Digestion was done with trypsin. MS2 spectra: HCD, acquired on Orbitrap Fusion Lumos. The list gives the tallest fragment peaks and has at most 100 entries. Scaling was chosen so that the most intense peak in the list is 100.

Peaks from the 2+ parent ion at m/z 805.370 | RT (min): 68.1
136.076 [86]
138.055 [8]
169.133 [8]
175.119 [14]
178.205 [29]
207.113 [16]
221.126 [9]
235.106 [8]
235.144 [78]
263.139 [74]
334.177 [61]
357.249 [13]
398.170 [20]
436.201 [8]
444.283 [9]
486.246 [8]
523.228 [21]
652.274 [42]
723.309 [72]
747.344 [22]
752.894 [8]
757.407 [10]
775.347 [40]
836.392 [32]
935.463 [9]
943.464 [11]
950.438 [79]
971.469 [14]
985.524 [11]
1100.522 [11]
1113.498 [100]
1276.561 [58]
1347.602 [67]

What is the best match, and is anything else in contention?
VYAYYNLAESC(cam)TR
Estimated probability: 99%

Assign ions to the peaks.
136.076 immonium Y; 175.119 y1; 207.113 internal-YA-CO; 235.106 internal-YA; 235.144 a2; 263.139 b2; 334.177 b3; 398.170 internal-YAY; 436.201 y3; 523.228 y4; 652.274 y5; 723.309 y6; 836.392 y7; 950.438 y8; 1113.498 y9; 1276.561 y10; 1347.602 y11